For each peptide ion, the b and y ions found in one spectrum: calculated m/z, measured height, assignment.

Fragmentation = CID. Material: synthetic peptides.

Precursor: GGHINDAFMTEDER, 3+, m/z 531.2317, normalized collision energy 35
{"mz": 175.119, "i": 0.07} = y1; {"mz": 252.109, "i": 0.02} = b3; {"mz": 274.619, "i": 0.03} = y4^2;
{"mz": 297.635, "i": 0.03} = b6^2; {"mz": 304.162, "i": 0.43} = y2; {"mz": 325.143, "i": 0.50} = y5^2;
{"mz": 333.154, "i": 0.16} = b7^2; {"mz": 365.193, "i": 0.02} = b4; {"mz": 390.663, "i": 0.62} = y6^2;
{"mz": 406.688, "i": 0.41} = b8^2; {"mz": 419.188, "i": 0.24} = y3; {"mz": 464.197, "i": 0.48} = y7^2;
{"mz": 472.208, "i": 0.90} = b9^2; {"mz": 479.236, "i": 0.05} = b5; {"mz": 499.716, "i": 0.10} = y8^2;
{"mz": 522.732, "i": 0.76} = b10^2; {"mz": 548.231, "i": 0.53} = y4; {"mz": 587.253, "i": 0.22} = b11^2;
{"mz": 594.263, "i": 0.07} = b6; {"mz": 644.767, "i": 0.16} = b12^2; {"mz": 649.279, "i": 1.00} = y5;
{"mz": 665.300, "i": 0.55} = b7; {"mz": 670.793, "i": 0.02} = y11^2; {"mz": 709.288, "i": 0.17} = b13^2;
{"mz": 739.322, "i": 0.03} = y12^2; {"mz": 767.833, "i": 0.05} = y13^2; {"mz": 780.319, "i": 0.50} = y6;
{"mz": 812.369, "i": 0.55} = b8; {"mz": 927.388, "i": 0.10} = y7; {"mz": 943.409, "i": 0.16} = b9

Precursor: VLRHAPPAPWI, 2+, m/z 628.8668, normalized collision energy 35
{"mz": 318.181, "i": 0.03} = y2; {"mz": 337.708, "i": 0.02} = b6^2; {"mz": 369.261, "i": 0.06} = b3;
{"mz": 415.234, "i": 0.42} = y3; {"mz": 421.753, "i": 0.07} = b8^2; {"mz": 444.740, "i": 0.01} = y8^2;
{"mz": 470.280, "i": 0.16} = b9^2; {"mz": 486.271, "i": 0.03} = y4; {"mz": 506.320, "i": 0.07} = b4;
{"mz": 522.791, "i": 0.04} = y9^2; {"mz": 563.319, "i": 0.32} = b10^2; {"mz": 577.357, "i": 0.95} = b5;
{"mz": 579.333, "i": 0.04} = y10^2; {"mz": 583.324, "i": 0.09} = y5; {"mz": 674.410, "i": 0.07} = b6;
{"mz": 680.377, "i": 0.98} = y6; {"mz": 751.414, "i": 0.06} = y7; {"mz": 771.462, "i": 0.02} = b7;
{"mz": 842.500, "i": 1.00} = b8; {"mz": 888.473, "i": 0.05} = y8; {"mz": 939.552, "i": 0.01} = b9;
{"mz": 1044.574, "i": 0.02} = y9; {"mz": 1125.632, "i": 0.01} = b10

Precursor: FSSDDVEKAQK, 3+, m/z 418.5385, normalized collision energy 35
{"mz": 235.108, "i": 0.09} = b2; {"mz": 351.711, "i": 0.05} = y6^2; {"mz": 409.224, "i": 0.06} = y7^2;
{"mz": 466.738, "i": 0.02} = y8^2; {"mz": 474.303, "i": 0.01} = y4; {"mz": 510.254, "i": 1.00} = y9^2;
{"mz": 552.194, "i": 0.02} = b5; {"mz": 554.251, "i": 0.43} = b10^2; {"mz": 603.346, "i": 0.01} = y5

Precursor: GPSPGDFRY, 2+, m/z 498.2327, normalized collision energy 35
{"mz": 155.081, "i": 0.05} = b2; {"mz": 182.081, "i": 0.02} = y1; {"mz": 242.114, "i": 0.29} = b3;
{"mz": 338.182, "i": 0.04} = y2; {"mz": 339.166, "i": 0.05} = b4; {"mz": 377.680, "i": 0.49} = y6^2;
{"mz": 396.188, "i": 0.02} = b5; {"mz": 407.696, "i": 0.05} = b8^2; {"mz": 421.196, "i": 0.34} = y7^2;
{"mz": 469.722, "i": 0.15} = y8^2; {"mz": 485.251, "i": 0.27} = y3; {"mz": 511.215, "i": 0.08} = b6;
{"mz": 600.278, "i": 0.15} = y4; {"mz": 657.299, "i": 0.15} = y5; {"mz": 658.283, "i": 0.06} = b7;
{"mz": 754.352, "i": 1.00} = y6; {"mz": 814.384, "i": 0.02} = b8; {"mz": 841.384, "i": 0.21} = y7

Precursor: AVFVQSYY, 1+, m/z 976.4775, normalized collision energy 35
{"mz": 318.181, "i": 0.06} = b3; {"mz": 345.145, "i": 0.02} = y2; {"mz": 417.250, "i": 0.13} = b4;
{"mz": 432.177, "i": 0.02} = y3; {"mz": 545.308, "i": 0.16} = b5; {"mz": 560.235, "i": 0.16} = y4;
{"mz": 632.340, "i": 0.32} = b6; {"mz": 659.304, "i": 0.10} = y5; {"mz": 795.404, "i": 1.00} = b7;
{"mz": 806.372, "i": 0.10} = y6

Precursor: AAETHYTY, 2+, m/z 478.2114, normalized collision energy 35
{"mz": 143.081, "i": 0.06} = b2; {"mz": 182.081, "i": 0.50} = y1; {"mz": 272.124, "i": 0.03} = b3;
{"mz": 283.129, "i": 0.09} = y2; {"mz": 373.172, "i": 0.02} = b4; {"mz": 387.674, "i": 0.10} = b7^2;
{"mz": 407.174, "i": 0.11} = y6^2; {"mz": 442.693, "i": 0.05} = y7^2; {"mz": 446.192, "i": 0.08} = y3;
{"mz": 510.231, "i": 0.05} = b5; {"mz": 583.251, "i": 0.04} = y4; {"mz": 673.294, "i": 0.13} = b6;
{"mz": 684.299, "i": 0.15} = y5; {"mz": 774.342, "i": 1.00} = b7; {"mz": 813.341, "i": 0.42} = y6;
{"mz": 884.378, "i": 0.03} = y7

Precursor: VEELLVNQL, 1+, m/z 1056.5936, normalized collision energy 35
{"mz": 358.161, "i": 0.01} = b3; {"mz": 374.203, "i": 0.05} = y3; {"mz": 471.245, "i": 0.08} = b4;
{"mz": 473.272, "i": 0.09} = y4; {"mz": 584.329, "i": 0.31} = b5; {"mz": 586.356, "i": 0.11} = y5;
{"mz": 683.397, "i": 0.74} = b6; {"mz": 699.440, "i": 0.08} = y6; {"mz": 797.440, "i": 0.28} = b7;
{"mz": 828.483, "i": 0.10} = y7; {"mz": 925.499, "i": 1.00} = b8; {"mz": 957.525, "i": 0.04} = y8

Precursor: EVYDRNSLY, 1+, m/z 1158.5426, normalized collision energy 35
{"mz": 652.341, "i": 1.00} = y5; {"mz": 663.310, "i": 0.13} = b5; {"mz": 767.368, "i": 0.05} = y6;
{"mz": 777.353, "i": 0.05} = b6; {"mz": 864.385, "i": 0.07} = b7; {"mz": 930.432, "i": 0.04} = y7;
{"mz": 977.469, "i": 0.35} = b8; {"mz": 1029.500, "i": 0.37} = y8

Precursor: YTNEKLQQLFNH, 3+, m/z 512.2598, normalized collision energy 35
{"mz": 156.077, "i": 0.02} = y1; {"mz": 265.118, "i": 0.16} = b2; {"mz": 265.640, "i": 0.02} = y4^2;
{"mz": 270.120, "i": 0.02} = y2; {"mz": 379.161, "i": 0.01} = b3; {"mz": 393.698, "i": 0.01} = y6^2;
{"mz": 417.188, "i": 0.12} = y3; {"mz": 439.224, "i": 0.05} = b7^2; {"mz": 450.240, "i": 0.02} = y7^2;
{"mz": 503.254, "i": 0.05} = b8^2; {"mz": 530.272, "i": 0.09} = y4; {"mz": 559.796, "i": 0.05} = b9^2;
{"mz": 578.809, "i": 0.08} = y9^2; {"mz": 635.831, "i": 1.00} = y10^2; {"mz": 636.299, "i": 0.85} = b5;
{"mz": 658.331, "i": 0.07} = y5; {"mz": 686.354, "i": 0.42} = y11^2; {"mz": 690.351, "i": 0.02} = b11^2;
{"mz": 749.383, "i": 0.02} = b6; {"mz": 786.389, "i": 0.01} = y6; {"mz": 877.441, "i": 0.02} = b7;
{"mz": 899.473, "i": 0.02} = y7